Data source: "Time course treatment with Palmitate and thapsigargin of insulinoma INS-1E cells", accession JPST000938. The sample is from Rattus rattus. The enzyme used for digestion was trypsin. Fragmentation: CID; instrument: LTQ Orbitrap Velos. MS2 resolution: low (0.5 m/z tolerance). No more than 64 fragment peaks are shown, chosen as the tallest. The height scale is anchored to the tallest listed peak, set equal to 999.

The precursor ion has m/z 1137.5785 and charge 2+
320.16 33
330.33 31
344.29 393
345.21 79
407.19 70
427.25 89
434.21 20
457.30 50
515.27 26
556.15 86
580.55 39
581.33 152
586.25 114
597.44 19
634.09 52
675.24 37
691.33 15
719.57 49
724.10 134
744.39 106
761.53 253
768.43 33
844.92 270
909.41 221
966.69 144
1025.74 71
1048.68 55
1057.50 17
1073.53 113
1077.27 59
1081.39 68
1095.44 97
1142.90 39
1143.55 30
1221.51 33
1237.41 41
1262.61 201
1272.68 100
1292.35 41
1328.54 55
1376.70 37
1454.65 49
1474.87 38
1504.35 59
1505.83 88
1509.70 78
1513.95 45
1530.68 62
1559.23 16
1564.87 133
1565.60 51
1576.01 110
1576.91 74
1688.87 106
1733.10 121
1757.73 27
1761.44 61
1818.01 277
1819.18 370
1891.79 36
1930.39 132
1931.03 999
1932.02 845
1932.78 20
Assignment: (+304.21)-EYFGQFGEIEAIELPID [99%]
Monoisotopic mass: 2273.1410 Da; Precursor mass error: +0.6 ppm; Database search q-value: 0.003; Precursor neutral mass: 2273.142 Da; Cleavage: one end was not made by the enzyme; Residues the ladder does not order: G4-E8, I9-A11, P15-D17
What each peak is: {"y3": 344.29, "y4": 457.30, "y5": 586.25, "y14": 1530.68, "b1": 434.21, "b2": 597.44, "b3": 744.39, "b8": 1262.61, "b11": 1576.01, "b12": 1688.87, "b13": 1818.01, "b14": 1931.03, "y14-NH3": 1513.95, "a6": 1048.68, "b11 M+1": 1576.91, "b13 M+1": 1819.18, "b14 M+1": 1932.02}